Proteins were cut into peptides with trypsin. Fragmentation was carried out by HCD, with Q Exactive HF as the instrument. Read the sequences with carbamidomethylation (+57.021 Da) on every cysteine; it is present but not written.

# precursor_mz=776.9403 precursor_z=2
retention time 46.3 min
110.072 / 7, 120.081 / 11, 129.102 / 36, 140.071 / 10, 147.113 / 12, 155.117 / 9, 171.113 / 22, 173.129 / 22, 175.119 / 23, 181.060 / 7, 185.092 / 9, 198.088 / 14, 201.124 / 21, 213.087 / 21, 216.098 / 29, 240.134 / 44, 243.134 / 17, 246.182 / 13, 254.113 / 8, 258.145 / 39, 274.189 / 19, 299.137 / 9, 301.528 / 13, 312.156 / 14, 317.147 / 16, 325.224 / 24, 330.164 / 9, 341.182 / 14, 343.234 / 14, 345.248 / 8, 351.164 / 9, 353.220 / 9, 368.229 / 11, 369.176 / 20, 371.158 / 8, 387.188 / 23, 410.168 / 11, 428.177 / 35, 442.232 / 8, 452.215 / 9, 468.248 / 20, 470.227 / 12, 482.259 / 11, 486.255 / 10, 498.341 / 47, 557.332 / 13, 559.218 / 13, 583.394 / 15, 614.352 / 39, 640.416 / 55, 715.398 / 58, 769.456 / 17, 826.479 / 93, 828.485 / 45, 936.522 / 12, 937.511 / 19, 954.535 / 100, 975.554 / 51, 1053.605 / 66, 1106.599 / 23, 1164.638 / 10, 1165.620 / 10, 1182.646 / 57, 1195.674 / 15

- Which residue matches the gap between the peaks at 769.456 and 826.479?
  Gap 57.023: glycine (G), residue mass 57.021.

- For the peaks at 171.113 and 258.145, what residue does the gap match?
  For a gap of 87.032, the match is serine (S), with residue mass 87.032.

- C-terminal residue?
  Residue: arginine (R).

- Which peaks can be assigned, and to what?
  y1 +R: 175.119
y2 +V: 274.189
y5 +PLV: 583.394
y6 +G: 640.416
y7 +E: 769.456
y8 +G: 826.479
y9 +Q: 954.535
y10 +V: 1053.605
y11 +E: 1182.646
b2 +IG: 171.113
b3 +S: 258.145
y9-H2O: 936.522
y9-NH3: 937.511
y11-H2O: 1164.638
y11-NH3: 1165.620
b3-H2O: 240.134
b4-H2O: 353.220
b5-H2O: 482.259
int. SI-CO: 173.129
int. SI: 201.124
int. IE: 243.134
int. SIE-H2O: 312.156
int. SIE: 330.164
int. GSIE: 387.188

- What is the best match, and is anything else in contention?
  IGSIEVQGEGPLVVR
Probability correct: 0.99
Alternative assignments: none in contention

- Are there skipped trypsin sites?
  Count: 0.

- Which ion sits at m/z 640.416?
  m/z 640.416 is identified as y6, representing the last 6 residues (GPLVVR), charge 1+.

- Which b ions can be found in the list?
  b2 and b3.

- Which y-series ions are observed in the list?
  y1, y2, y5, y6, y7, y8, y9, y10 and y11.